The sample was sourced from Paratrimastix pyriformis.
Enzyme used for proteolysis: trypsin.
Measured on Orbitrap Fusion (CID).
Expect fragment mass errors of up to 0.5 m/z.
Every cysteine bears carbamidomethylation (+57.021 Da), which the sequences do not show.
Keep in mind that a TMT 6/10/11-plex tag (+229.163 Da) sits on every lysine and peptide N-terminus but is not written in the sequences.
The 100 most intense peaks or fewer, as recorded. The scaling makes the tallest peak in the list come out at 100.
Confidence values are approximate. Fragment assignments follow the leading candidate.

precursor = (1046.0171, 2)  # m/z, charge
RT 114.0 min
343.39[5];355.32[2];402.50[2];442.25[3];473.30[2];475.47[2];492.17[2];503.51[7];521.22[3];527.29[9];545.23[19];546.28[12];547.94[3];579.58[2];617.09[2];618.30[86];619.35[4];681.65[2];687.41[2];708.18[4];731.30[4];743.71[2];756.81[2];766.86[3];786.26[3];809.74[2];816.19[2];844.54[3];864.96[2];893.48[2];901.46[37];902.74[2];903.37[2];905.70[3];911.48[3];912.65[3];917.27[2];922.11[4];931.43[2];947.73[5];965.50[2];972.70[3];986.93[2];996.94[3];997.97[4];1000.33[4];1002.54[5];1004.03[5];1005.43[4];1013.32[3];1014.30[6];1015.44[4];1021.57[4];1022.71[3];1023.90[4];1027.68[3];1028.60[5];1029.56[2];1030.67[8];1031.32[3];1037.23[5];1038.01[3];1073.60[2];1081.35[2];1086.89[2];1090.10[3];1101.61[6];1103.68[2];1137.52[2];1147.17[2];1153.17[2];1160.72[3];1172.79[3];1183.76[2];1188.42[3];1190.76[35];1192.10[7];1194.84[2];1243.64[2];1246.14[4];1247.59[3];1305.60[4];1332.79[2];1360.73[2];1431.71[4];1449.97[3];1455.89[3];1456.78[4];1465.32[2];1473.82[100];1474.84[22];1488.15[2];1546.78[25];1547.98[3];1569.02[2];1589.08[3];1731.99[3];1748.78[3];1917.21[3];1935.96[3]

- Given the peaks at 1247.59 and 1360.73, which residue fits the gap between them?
  Difference 113.14, in line with leucine or isoleucine (L/I) (residue mass 113.08).

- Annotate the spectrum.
  b1: 343.39
b2: 503.51
y4-H2O: 527.29
y4: 545.23
b3: 618.30
b3 iso1: 619.35
y6: 731.30
y7: 844.54
b6: 901.46
y8: 931.43
y9: 1002.54
parent-H2O²⁺: 1037.23
y10: 1103.68
b9: 1160.72
y11: 1190.76
b10: 1247.59
y12: 1305.60
b11: 1360.73
b12: 1431.71
y14-H2O: 1455.89
y14-NH3: 1456.78
y14: 1473.82
y14 iso1: 1474.84
b13: 1546.78
y16: 1748.78

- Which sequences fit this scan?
  LCDPADSTASLADQLER (firm)

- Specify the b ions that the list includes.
  b1, b2, b3, b6, b9, b10, b11, b12 and b13.

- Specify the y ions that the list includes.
  y4, y6, y7, y8, y9, y10, y11, y12, y14 and y16.